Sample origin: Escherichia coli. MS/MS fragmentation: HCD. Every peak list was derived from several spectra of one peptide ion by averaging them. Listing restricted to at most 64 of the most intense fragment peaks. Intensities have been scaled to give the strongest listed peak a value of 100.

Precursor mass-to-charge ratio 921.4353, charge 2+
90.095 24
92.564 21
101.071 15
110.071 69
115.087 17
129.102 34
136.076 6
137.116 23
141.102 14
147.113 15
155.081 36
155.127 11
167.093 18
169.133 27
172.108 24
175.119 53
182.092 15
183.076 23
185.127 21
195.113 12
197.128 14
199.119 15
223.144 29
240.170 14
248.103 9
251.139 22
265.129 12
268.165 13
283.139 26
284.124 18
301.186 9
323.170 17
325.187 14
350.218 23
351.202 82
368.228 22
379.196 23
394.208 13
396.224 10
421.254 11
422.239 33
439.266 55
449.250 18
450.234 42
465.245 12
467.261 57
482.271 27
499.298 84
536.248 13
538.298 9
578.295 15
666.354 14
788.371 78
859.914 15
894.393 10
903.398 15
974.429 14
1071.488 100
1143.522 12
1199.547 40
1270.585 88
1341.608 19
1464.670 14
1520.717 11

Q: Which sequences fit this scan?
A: QAM[+57.0215]IAAGAPADC[+57.0215]EPQVR, strong or [+57.0215]-QAMIAAGAPADC[+57.0215]EPQVR, very weak

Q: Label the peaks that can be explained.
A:
175.119 y1 +R
499.298 y4 +PQV
788.371 y6 +C[+57.0215]E
903.398 y7 +D
974.429 y8 +A
1071.488 y9 +P
536.248 y9²⁺
1199.547 y11 +GA
1270.585 y12 +A
482.271 y4-NH3
182.092 b2-H2O
183.076 b2-NH3
101.071 a1
172.108 a2
284.124 internal PAD
325.187 internal PQV

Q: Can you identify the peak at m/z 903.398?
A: You are looking at y7 at m/z 903.398, which corresponds to the last 7 residues (DCEPQVR), charge 1+.

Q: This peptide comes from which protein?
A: Arginine--tRNA ligase (argS, P11875), residues 13 to 29.

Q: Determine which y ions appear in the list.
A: y1, y4, y6, y7, y8, y9, y11 and y12.

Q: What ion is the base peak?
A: The ion y9 gives the peak at m/z 1071.488; it corresponds to the last 9 residues (PADCEPQVR), charge 1+.